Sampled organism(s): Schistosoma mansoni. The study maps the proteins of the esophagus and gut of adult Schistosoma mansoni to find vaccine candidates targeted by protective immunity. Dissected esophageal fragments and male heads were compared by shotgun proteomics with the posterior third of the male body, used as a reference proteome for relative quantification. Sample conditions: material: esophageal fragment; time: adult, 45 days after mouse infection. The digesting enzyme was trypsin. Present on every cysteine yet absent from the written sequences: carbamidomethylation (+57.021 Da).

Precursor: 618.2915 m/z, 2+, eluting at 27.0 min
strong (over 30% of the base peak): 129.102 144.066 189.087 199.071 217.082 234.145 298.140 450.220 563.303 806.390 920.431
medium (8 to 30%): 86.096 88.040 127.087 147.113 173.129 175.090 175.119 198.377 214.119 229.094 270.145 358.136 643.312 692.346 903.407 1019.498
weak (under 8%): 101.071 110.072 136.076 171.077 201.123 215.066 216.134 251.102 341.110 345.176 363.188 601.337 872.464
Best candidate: DTVNNELSESK, probability 99%
Molecular formula: C49H82N14O23
Calculated monoisotopic mass: 1234.5677 Da
Precursor mass error: +0.6 ppm
Intensity explained: 78%
Bond coverage: 9 of 10
From protein: Putative prefoldin subunit (G4VL14)
Residues: 96-106
Organism: Schistosoma mansoni
Order not fixed by the main ion series: D1-T2
Identified fragments: y1 at 147.113 | y2 at 234.145 | y3 at 363.188 | y4 at 450.220 | y5 at 563.303 | y6 at 692.346 | y7 at 806.390 | y8 at 920.431 | y9 at 1019.498 | b2 at 217.082 | y1-18 at 129.102 | y2-18 at 216.134 | y3-18 at 345.176 | y8-17 at 903.407 | b2-18 at 199.071 | b3-18 at 298.140 | a1 at 88.040 | a2 at 189.087 | internal-TV-28 at 173.129 | internal-TV at 201.123 | internal-VN at 214.119 | internal-NN at 229.094 | internal-NNE at 358.136 | imm. L/I at 86.096